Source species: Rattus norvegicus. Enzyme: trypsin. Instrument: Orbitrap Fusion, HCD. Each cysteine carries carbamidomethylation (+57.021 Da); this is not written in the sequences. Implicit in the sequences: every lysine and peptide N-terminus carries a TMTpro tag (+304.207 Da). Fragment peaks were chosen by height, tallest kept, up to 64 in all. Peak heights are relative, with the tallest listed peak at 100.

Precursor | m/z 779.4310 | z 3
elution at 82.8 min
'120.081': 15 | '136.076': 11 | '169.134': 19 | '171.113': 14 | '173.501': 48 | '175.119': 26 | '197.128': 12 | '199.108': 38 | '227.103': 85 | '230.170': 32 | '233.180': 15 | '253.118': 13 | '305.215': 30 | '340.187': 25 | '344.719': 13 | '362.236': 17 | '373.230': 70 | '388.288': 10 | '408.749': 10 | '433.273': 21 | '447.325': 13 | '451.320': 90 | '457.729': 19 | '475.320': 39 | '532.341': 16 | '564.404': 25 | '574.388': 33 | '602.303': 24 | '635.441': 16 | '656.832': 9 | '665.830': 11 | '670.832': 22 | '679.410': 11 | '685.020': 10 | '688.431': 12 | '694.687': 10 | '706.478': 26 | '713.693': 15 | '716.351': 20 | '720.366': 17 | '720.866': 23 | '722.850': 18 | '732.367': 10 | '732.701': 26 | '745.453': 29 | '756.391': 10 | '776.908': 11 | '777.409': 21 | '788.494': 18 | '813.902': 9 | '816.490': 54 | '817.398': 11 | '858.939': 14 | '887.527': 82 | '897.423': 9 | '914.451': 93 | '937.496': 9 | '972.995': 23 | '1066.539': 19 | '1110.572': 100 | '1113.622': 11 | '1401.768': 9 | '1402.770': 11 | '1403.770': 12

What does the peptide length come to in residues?
Peptide length = 22 residues.

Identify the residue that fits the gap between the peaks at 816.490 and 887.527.
A difference of 71.037 is observed; it matches alanine (A), residue mass 71.037.

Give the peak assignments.
175.119 = y1 | 305.215 = intact tag | 340.187 = internal-PEL | 362.236 = b1 | 447.325 = a2 | 457.729 = y10^2 | 475.320 = b2 | 574.388 = b3 | 602.303 = y6 | 688.431 = b4 | 716.351 = y8 | 745.453 = b5 | 788.494 = a6 | 816.490 = b6 | 817.398 = y9 | 887.527 = b7 | 897.423 = y10-17 | 914.451 = y10 | 1110.572 = y12 | 1113.622 = b9

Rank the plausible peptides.
GIVNGAAPELPVPTGGPMAGAR (0.99)

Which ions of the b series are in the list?
b1, b2, b3, b4, b5, b6, b7 and b9.

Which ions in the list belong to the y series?
y1, y6, y8, y9, y10 and y12.

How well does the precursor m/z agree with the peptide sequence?
The calculated m/z comes out at 779.4287, for an error of +2.9 ppm.

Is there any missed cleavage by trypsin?
No site was missed.